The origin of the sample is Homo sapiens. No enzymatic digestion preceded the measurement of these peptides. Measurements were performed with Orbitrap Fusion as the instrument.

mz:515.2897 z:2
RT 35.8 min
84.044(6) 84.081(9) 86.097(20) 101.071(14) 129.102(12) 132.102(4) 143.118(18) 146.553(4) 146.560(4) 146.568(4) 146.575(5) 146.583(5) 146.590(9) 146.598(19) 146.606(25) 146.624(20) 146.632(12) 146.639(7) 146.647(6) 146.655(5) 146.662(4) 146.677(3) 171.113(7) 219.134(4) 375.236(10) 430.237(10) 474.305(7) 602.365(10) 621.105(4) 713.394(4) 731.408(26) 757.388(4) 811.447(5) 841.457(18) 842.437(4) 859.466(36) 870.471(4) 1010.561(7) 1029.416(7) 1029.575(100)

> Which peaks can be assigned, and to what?
- y1 +L, 132.102
- y2 +S, 219.134
- y3 +R, 375.236
- y4 +V, 474.305
- y5 +Q, 602.365
- y6 +E, 731.408
- y7 +Q, 859.466
- y7^2+, 430.237
- b2 +AV, 171.113
- b7, 811.447
- y6-18, 713.394
- y7-18, 841.457
- y7-17, 842.437
- a2, 143.118
- precursor, 1029.575
- imm E-18, 84.044
- imm L/I, 86.097
- imm Q, 101.071

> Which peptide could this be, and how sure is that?
AVQEQVRSL (99%)